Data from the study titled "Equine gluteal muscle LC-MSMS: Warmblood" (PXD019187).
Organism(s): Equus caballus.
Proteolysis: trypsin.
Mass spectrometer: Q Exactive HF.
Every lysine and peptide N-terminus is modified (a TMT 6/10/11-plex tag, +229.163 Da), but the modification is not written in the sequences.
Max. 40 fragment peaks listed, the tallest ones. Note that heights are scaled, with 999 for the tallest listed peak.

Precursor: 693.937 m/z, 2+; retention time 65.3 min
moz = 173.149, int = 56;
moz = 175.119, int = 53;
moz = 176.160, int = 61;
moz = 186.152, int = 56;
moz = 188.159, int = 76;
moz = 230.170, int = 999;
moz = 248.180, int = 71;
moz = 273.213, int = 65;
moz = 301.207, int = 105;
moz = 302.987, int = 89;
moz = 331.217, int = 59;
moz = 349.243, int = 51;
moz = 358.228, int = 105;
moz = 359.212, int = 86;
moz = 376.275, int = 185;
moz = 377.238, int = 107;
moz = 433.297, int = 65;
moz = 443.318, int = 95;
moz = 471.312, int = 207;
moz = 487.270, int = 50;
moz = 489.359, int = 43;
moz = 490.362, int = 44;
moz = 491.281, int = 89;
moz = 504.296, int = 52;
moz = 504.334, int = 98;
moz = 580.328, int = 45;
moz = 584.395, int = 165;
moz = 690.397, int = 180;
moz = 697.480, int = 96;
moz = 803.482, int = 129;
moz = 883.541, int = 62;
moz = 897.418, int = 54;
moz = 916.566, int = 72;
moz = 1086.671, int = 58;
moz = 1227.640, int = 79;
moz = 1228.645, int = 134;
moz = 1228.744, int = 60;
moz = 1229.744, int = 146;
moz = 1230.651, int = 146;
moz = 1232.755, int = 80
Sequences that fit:
1. AGLLLGEAGK (secure)
Modified residues: only the fixed ones
Calculated monoisotopic mass: 1385.8648 Da
Source protein: Very long-chain specific acyl-CoA dehydrogenase, mitochondrial (ACADVL, A0A3Q2H2J1)
Measured neutral mass: 1385.859 Da
Specificity: one end was not made by the enzyme
Order not fixed by the main ion series: G6-E7
Ion assignments: cleaved tag at 230.170 | a1 at 273.213 | b1 at 301.207 | b2 at 358.228 | y1 at 376.275 | y2 at 433.297 | a3 at 443.318 | b3 at 471.312 | y3 at 504.334 | b4 at 584.395 | y5 at 690.397 | b5 at 697.480 | y6 at 803.482 | b7 at 883.541 | y7 at 916.566 | y9 at 1086.671